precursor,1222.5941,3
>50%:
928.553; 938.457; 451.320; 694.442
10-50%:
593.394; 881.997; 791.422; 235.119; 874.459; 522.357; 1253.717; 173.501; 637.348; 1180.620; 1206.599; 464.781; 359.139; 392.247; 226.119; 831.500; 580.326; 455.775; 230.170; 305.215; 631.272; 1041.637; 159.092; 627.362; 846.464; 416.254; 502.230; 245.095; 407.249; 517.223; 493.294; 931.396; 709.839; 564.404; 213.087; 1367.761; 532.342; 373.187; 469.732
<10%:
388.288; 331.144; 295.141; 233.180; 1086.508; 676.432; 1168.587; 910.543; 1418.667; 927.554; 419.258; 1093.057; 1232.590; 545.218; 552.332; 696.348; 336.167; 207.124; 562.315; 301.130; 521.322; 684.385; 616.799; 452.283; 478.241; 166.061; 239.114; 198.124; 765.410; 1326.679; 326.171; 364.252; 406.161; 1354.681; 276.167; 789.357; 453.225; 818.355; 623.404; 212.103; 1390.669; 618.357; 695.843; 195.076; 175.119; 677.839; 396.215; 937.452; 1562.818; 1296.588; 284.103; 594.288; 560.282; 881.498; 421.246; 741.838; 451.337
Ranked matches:
* (tmtpro)-STSGPGM(ox)PM(ox)NWPQFEEWNPDLPHTAAK(tmtpro), confident
Elemental formula: C151[13C]14H243N37[15N]4O49S2
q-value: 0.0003
Protein match: Protein kinase C and casein kinase substrate in neurons protein 1 (Pacsin1, Q9Z0W5)
Residues: 286-312
Ions assigned: 928.553 [y6], 938.457 [b7], 451.320 [y1], 694.442 [y4], 593.394 [y3], 791.422 [b6], 235.119 [internal-PH], 874.459 [b7-64], 522.357 [y2], 1253.717 [y9], 637.348 [b4], 464.781 [y6^2+], 359.139 [internal-PM(ox)N], 392.247 [b1], 226.119 [internal-PQ], 831.500 [y5], 580.326 [b3], 455.775 [y6-18^2+], 305.215 [whole tag], 631.272 [internal-PQFEE], 1041.637 [y7], 159.092 [imm(W)], 627.362 [y9^2+], 416.254 [y5^2+], 502.230 [internal-PQFE], 245.095 [internal-M(ox)P], 407.249 [y5-18^2+], 493.294 [b2], 213.087 [internal-PD], 1367.761 [y10], 373.187 [internal-PQF], 676.432 [y4-18], 910.543 [y6-18], 1418.667 [b11-64], 1232.590 [b10-64], 545.218 [internal-PM(ox)NW], 552.332 [a3], 336.167 [internal-PHT], 207.124 [internal-PH-28], 562.315 [b3-18], 301.130 [internal-NW], 521.322 [y7^2+], 684.385 [y10^2+], 478.241 [internal-PHTAA], 239.114 [internal-HT], 198.124 [internal-PQ-28], 326.171 [internal-PDL], 364.252 [a1], 406.161 [internal-FEE], 212.103 [internal-NP], 618.357 [y9-18^2+], 1296.588 [b10], 560.282 [internal-PDLPH]

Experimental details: The sample was prepared from Rattus norvegicus. Experimental condition: material: whole brain. The protein sample was treated with trypsin for digestion. The spectra come from Orbitrap Fusion, and fragmentation was by HCD.